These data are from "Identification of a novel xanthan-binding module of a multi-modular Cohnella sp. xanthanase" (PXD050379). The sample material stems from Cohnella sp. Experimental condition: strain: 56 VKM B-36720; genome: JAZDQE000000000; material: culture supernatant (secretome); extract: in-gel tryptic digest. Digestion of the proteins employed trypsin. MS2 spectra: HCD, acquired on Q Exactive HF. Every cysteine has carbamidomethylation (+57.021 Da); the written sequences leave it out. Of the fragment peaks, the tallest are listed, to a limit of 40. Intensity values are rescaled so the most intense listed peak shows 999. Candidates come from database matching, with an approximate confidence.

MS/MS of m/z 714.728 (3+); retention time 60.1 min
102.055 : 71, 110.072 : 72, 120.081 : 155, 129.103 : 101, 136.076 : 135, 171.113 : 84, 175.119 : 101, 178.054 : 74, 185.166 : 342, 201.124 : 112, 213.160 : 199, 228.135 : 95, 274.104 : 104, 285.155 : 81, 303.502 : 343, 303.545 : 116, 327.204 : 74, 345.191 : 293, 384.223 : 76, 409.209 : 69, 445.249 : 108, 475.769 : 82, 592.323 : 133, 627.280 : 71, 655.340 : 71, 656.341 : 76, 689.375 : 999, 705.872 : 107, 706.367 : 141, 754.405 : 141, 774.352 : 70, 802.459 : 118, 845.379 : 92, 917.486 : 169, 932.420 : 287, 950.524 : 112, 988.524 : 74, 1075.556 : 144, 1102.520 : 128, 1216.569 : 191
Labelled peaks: 175.119 is y1 | 445.249 is y4 | 592.323 is y5 | 689.375 is y6 | 345.191 is y6(2+) | 802.459 is y7 | 917.486 is y8 | 988.524 is y9 | 1075.556 is y10 | 171.113 is b2 | 655.340 is b6 | 754.405 is b7 | 950.524 is b9-H2O | 185.166 is int. VL-CO | 201.124 is int. TV | 213.160 is int. VL | 228.135 is int. QV | 274.104 is int. SAD | 327.204 is int. VQV | 102.055 is imm(E) | 120.081 is imm(F)
Shortlist: {"LGEQVQVLTVSADLPFAQAR": "99%"}
Formula: C95H156N26O30 | Calculated monoisotopic mass: 2141.1481 Da | Protein match: Thiol peroxidase (tpx, A0ABT6TDM3) | Observed mass: 2141.162 Da | Order not shown by the fragments: L1-G2, E3-Q6, L8-V10, A17-A19